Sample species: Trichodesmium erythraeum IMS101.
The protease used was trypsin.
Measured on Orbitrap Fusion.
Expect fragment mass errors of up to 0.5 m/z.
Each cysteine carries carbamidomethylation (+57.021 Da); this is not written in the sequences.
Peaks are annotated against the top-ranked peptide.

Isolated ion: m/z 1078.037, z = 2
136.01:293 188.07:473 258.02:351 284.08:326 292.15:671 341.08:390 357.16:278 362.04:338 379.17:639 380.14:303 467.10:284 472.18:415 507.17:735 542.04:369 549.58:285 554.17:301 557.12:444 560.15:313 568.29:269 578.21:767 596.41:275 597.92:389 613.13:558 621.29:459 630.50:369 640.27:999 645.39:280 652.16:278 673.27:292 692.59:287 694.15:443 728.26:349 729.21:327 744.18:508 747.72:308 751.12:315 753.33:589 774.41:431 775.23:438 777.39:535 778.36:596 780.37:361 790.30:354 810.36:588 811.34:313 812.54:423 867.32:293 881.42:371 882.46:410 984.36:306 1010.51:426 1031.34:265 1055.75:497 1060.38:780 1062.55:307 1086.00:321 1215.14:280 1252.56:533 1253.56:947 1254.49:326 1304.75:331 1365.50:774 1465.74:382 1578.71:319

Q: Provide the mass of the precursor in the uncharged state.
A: 2154.059 Da. Working: subtract the proton mass 1.00728 from the m/z, then multiply by 2.

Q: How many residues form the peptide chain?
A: Residue count: 20.

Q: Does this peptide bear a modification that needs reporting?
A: No.

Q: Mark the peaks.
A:
m/z 640.27: y5
m/z 753.33: y6
m/z 810.36: y7
m/z 881.42: y8
m/z 1010.51: y9
m/z 1252.56: y12
m/z 1365.50: y13
m/z 379.17: b3
m/z 507.17: b4
m/z 578.21: b5
m/z 790.30: b7
m/z 560.15: b5-H2O
m/z 673.27: b6-H2O
m/z 188.07: a2
m/z 136.01: imm(Y)
m/z 811.34: y7+i

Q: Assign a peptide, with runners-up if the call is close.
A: NTYQALVIGNAEAGINSYEK (prob. 0.99)

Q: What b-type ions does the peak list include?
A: b3, b4, b5 and b7.

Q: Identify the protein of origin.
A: Phosphonate ABC transporter, periplasmic phosphonate-binding protein (Tery_0366, Q119I9), residues 124 to 143.

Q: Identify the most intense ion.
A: m/z 640.27 corresponds to y5, i.e. the last 5 residues (NSYEK), charge 1+.